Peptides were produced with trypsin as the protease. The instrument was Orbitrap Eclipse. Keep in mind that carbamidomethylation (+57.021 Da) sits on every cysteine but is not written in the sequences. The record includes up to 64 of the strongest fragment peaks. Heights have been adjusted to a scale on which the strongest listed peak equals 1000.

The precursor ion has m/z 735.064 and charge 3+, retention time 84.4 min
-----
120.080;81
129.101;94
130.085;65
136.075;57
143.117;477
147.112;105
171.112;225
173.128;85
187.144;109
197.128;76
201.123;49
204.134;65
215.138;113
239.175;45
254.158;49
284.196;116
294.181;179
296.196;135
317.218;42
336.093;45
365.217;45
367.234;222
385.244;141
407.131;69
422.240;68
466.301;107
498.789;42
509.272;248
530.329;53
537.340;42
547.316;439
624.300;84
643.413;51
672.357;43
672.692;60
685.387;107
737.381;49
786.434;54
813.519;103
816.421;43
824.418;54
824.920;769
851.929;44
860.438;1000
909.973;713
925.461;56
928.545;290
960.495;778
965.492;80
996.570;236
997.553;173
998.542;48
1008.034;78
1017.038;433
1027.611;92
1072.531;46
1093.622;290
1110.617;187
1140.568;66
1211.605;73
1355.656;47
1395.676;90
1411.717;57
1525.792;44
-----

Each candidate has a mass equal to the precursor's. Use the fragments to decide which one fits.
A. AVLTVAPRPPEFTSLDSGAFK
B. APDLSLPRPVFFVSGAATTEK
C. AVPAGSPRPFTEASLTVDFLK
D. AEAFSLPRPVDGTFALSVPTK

Chosen: A (AVLTVAPRPPEFTSLDSGAFK). The matched b and y ions number 19 for A, 1 for B, 4 for C and 1 for D.

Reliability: confident, 99%
Fragment matches: {"immonium F": 120.080, "y1-H2O+": 129.101, "y1-NH3+": 130.085, "a2+": 143.117, "y1+": 147.112, "b2+": 171.112, "int TV-CO": 173.128, "int LT-CO": 187.144, "int LT-H2O": 197.128, "int TV": 201.123, "int LT": 215.138, "b3+": 284.196, "y2+": 294.181, "y3+": 365.217, "b4-H2O+": 367.234, "b4+": 385.244, "y4+": 422.240, "b5-H2O+": 466.301, "y5+": 509.272, "b6-H2O+": 537.340, "y6+": 624.300, "y7+": 737.381, "y8+": 824.418, "y15++": 824.920, "y16-NH3++": 851.929, "y16++": 860.438, "y17++": 909.973, "y9+": 925.461, "y18++": 960.495, "y19-H2O++": 1008.034, "y19++": 1017.038, "y10+": 1072.531, "y13+": 1395.676}